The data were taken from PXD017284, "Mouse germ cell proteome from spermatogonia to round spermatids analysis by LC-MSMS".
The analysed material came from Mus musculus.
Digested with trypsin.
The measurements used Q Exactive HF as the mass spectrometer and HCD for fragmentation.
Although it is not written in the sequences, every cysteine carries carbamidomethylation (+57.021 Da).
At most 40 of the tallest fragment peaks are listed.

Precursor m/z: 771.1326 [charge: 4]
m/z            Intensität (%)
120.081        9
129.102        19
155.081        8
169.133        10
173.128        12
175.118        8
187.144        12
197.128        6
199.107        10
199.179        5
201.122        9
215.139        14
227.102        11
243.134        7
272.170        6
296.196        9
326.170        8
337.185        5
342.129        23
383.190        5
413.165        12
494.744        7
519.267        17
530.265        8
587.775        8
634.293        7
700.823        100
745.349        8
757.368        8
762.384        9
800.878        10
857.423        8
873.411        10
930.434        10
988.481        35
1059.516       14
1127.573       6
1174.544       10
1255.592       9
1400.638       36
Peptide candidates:
1. MKEEQVQGPVELLSIPEDAPEKDWASR, 99%
Modified residues: none | Precursor mass error: -3.6 ppm | Matched intensity: 87% | Cleavages seen: 15 of 26 | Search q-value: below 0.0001 | Neutral mass: 3080.501 Da
Fragment annotation:
  175.118 y1
  519.267 y4
  634.293 y5
  762.384 y6
  988.481 y8
  494.744 y8^2
  1059.516 y9
  530.265 y9^2
  1174.544 y10
  587.775 y10^2
  1400.638 y12
  700.823 y12^2
  757.368 y13^2
  800.878 y14^2
  857.423 y15^2
  745.349 b6
  873.411 b7
  930.434 b8
  1255.592 b11
  155.081 internal GP
  169.133 internal PV-CO
  173.128 internal LS-CO
  197.128 internal PV
  199.107 internal PE-CO
  201.122 internal LS
  215.139 internal EL-CO
  227.102 internal PE
  243.134 internal EL
  326.170 internal PVE
  342.129 internal PED
  383.190 internal GPVE
  413.165 internal PEDA